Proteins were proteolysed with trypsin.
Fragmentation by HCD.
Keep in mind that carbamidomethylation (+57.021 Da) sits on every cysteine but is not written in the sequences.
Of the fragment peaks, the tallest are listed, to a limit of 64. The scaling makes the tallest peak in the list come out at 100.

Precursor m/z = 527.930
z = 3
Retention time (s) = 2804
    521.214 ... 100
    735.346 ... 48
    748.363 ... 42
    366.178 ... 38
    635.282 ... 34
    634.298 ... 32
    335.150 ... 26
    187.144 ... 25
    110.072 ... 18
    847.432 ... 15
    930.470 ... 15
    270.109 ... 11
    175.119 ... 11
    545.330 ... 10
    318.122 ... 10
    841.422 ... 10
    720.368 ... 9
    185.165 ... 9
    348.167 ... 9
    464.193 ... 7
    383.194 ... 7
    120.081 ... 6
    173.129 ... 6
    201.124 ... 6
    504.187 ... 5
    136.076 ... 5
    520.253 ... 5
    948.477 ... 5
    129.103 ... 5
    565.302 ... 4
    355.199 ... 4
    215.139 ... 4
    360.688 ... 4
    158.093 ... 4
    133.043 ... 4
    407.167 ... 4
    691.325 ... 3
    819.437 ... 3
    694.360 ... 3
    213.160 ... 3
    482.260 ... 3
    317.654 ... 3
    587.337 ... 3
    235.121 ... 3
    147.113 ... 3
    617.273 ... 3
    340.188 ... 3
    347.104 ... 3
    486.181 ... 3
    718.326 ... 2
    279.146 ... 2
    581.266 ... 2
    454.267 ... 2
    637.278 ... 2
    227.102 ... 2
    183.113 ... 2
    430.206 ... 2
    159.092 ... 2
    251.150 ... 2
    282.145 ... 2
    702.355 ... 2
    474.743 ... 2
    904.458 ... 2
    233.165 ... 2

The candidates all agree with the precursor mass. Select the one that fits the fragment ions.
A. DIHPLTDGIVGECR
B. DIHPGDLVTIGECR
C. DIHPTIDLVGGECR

Result: B, DIHPGDLVTIGECR. Ion matches (b and y): 5 for A, 14 for B and 5 for C.

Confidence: firm
Marked peaks: 110.072 H immonium; 133.043 C(cam) immonium; 158.093 y1-NH3; 175.119 y1; 185.165 LV-CO internal; 187.144 TI-CO internal; 201.124 a2; 213.160 LV internal; 215.139 TI internal; 235.121 HP internal; 251.150 IH internal; 270.109 PGD internal; 317.654 y5^2; 318.122 y2-NH3; 335.150 y2; 347.104 GEC internal; 348.167 b3-H2O; 366.178 b3; 383.194 PGDL internal; 407.167 HPGD internal; 464.193 y3; 474.743 b9^2; 482.260 PGDLV internal; 504.187 y4-NH3; 520.253 b5; 521.214 y4; 617.273 b6-H2O; 634.298 y5; 635.282 b6; 718.326 y6-NH3; 720.368 a7; 735.346 y6; 748.363 b7; 819.437 a8; 847.432 b8; 930.470 b9-H2O; 948.477 b9